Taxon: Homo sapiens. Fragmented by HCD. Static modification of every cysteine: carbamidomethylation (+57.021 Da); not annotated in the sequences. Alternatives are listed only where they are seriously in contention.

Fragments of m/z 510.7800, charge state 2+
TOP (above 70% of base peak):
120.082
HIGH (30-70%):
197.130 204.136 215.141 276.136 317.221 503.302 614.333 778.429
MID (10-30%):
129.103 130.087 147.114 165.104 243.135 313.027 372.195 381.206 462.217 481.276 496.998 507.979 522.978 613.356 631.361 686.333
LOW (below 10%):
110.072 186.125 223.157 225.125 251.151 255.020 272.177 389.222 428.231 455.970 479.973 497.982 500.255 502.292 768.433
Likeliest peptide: ELFQWLGK
Conf.: 0.90
Mods: none
Formula: C50H73N11O12
Precursor mass error: +1.4 ppm
Species: Homo sapiens
Assignments: 147.114 y1, 204.136 y2, 317.221 y3, 503.302 y4, 631.361 y5, 778.429 y6, 243.135 b2, 129.103 y1-H2O, 130.087 y1-NH3, 186.125 y2-H2O, 614.333 y5-NH3, 381.206 y6-NH3++, 225.125 b2-H2O, 372.195 b3-H2O, 500.255 b4-H2O, 686.333 b5-H2O, 215.141 a2, 276.136 int FQ, 389.222 int LFQ, 428.231 int QWL, 462.217 int FQW, 120.082 F immonium